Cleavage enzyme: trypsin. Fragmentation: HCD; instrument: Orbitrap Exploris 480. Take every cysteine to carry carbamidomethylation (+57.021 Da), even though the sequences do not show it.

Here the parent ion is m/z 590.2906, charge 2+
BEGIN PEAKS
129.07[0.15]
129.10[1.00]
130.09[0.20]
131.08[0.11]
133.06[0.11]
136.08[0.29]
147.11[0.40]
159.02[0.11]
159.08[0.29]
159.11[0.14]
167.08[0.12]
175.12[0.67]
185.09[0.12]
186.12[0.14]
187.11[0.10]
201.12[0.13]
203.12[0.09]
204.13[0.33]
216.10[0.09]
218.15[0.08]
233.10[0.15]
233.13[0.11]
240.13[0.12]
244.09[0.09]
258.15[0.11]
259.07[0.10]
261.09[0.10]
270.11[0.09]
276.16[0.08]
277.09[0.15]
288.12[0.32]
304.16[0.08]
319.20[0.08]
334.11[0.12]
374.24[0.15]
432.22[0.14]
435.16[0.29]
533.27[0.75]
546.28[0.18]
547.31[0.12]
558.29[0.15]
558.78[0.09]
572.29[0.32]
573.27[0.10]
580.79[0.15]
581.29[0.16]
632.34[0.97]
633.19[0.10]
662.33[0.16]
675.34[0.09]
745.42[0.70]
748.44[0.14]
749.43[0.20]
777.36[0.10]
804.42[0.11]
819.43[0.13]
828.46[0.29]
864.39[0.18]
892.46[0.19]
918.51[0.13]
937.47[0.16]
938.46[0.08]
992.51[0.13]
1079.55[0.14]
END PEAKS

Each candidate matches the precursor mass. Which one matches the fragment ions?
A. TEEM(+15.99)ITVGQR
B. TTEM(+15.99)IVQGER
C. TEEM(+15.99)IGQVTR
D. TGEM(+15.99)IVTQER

Which one? D, TGEM(+15.99)IVTQER.

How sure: 99%
Annotation: 175.12: y1; 304.16: y2; 432.22: y3; 533.27: y4; 632.34: y5; 745.42: y6; 892.46: y7; 159.08: b2; 288.12: b3; 435.16: b4; 828.46: y7-CH4SO; 270.11: b3-H2O; 131.08: a2; 558.29: p-CH4SO++; 334.11: GEM(+15.99) internal